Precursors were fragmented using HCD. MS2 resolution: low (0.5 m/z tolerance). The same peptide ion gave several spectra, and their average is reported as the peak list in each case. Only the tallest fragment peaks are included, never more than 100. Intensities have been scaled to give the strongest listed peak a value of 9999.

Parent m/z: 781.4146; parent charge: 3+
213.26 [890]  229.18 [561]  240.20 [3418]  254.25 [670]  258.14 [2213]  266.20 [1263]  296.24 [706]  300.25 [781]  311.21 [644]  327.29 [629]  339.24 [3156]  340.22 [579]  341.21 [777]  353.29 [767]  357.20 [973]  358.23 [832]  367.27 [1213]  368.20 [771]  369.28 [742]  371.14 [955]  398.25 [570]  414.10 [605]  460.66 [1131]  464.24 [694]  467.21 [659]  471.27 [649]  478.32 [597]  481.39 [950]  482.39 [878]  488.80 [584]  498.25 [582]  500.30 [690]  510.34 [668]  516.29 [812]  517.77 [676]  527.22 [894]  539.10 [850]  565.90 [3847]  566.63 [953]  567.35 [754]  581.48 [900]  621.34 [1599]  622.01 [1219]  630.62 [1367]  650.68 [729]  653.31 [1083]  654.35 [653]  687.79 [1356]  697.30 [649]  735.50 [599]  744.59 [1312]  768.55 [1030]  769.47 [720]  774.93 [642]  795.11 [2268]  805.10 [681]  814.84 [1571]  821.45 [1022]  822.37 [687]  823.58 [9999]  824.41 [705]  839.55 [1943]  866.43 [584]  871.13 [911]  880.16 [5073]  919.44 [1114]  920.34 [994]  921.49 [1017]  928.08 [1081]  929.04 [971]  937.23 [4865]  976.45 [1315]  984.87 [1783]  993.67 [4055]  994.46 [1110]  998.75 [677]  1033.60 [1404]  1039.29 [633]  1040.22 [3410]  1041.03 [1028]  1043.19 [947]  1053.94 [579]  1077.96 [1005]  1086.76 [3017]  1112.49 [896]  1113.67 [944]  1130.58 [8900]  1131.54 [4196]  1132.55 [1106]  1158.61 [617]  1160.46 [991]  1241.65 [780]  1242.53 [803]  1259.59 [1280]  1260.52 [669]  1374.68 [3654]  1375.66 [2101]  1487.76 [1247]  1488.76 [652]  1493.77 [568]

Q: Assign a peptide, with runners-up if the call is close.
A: AVSVLNLGTIDEPGHADNTATL[+6.0201]K
Match confidence: very high
Competing matches: -

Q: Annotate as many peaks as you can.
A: 240.20: b(3)-H2O, 258.14: b(3), 266.20: y(2), 327.29: y(6)(2+), 339.24: b(4)-H2O, 357.20: b(4), 367.27: y(3), 488.80: y(9)(2+), 565.90: y(11)(2+), 567.35: b(6)-NH3, 621.34: y(12)-H2O(2+), 630.62: y(12)(2+), 653.31: y(6), 687.79: y(13)(2+), 697.30: b(7), 735.50: y(14)-H2O(2+), 744.59: y(14)(2+), 768.55: y(7), 795.11: y(15)(2+), 821.45: y(8)-H2O, 822.37: y(8)-H2O isotope, 823.58: y(16)(2+), 839.55: y(8), 871.13: y(17)-H2O(2+), 880.16: y(17)(2+), 928.08: y(18)-H2O(2+), 937.23: y(18)(2+), 976.45: y(9), 993.67: y(19)(2+), 1033.60: y(10), 1043.19: y(20)(2+), 1086.76: y(21)(2+), 1130.58: y(11), 1131.54: y(11) isotope, 1241.65: y(12)-H2O, 1259.59: y(12), 1260.52: y(12) isotope, 1374.68: y(13), 1375.66: y(13) isotope, 1487.76: y(14), 1488.76: y(14) isotope

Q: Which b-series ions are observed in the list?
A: b3, b4 and b7.

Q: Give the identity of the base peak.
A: That peak, m/z 823.58, is y(16)(2+): the last 16 residues (GTIDEPGHADNTATLK), charge 2+.

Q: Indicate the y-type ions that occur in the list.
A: y2, y3, y6, y7, y8, y9, y10, y11, y12, y13, y14, y15, y16, y17, y18, y19, y20 and y21.